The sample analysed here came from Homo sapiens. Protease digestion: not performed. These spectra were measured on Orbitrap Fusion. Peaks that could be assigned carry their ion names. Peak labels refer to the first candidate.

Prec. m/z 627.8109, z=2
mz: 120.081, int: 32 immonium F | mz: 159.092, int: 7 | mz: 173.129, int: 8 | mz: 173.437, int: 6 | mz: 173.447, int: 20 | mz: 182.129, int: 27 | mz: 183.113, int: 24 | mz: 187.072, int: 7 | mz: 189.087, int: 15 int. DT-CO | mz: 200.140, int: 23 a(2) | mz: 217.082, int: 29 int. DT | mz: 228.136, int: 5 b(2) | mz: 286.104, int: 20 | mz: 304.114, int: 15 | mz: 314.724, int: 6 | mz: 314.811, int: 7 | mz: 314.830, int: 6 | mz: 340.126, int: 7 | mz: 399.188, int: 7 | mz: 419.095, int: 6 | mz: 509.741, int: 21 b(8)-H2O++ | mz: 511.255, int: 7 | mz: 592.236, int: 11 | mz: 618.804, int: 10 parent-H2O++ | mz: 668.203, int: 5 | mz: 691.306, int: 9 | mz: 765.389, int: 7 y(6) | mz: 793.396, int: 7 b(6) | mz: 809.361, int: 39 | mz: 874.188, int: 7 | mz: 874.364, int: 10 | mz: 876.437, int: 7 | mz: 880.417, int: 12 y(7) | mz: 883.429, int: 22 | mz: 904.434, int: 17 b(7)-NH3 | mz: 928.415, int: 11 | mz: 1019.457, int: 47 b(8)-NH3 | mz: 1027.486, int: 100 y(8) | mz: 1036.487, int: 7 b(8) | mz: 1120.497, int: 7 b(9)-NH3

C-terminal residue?
V = valine.

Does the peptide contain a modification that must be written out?
None to report.

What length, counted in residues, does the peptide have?
10 residues long.

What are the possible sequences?
QVFDRFQDTV (confidence 0.99)